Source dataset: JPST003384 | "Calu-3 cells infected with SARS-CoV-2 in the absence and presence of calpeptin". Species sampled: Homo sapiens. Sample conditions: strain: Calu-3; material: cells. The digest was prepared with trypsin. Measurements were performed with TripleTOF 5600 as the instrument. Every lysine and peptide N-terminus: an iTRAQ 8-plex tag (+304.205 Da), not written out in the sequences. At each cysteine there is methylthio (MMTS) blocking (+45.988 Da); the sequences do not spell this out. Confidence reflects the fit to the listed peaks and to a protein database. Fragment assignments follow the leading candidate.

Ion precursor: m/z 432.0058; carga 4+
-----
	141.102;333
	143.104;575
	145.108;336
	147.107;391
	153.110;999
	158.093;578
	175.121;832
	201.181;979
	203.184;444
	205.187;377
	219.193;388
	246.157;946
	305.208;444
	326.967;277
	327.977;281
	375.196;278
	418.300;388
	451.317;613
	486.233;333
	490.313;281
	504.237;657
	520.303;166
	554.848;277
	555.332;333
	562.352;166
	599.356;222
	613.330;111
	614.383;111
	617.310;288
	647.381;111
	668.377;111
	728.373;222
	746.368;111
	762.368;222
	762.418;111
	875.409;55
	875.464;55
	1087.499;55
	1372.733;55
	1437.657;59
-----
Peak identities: y1+ +R = 175.121; y2+ +A = 246.157; y3+ +E = 375.196; y4+ +E = 504.237; y6+ +EL = 746.368; y7+ +E = 875.409; b1+ +L = 418.300; b4++ +KEE = 554.848; y1-NH3+ = 158.093; y4-H2O+ = 486.233
First choice: LKEELEEAR
Match confidence: 99%
Competing matches: none in contention
Modified residues: only the fixed ones
Calculated monoisotopic mass: 1723.9930 Da
From protein: Eukaryotic translation initiation factor 4 gamma 1 (EIF4G1, Q04637)
Position in protein: 880-888
Protein's organism: Homo sapiens
Precursor neutral mass: 1723.994 Da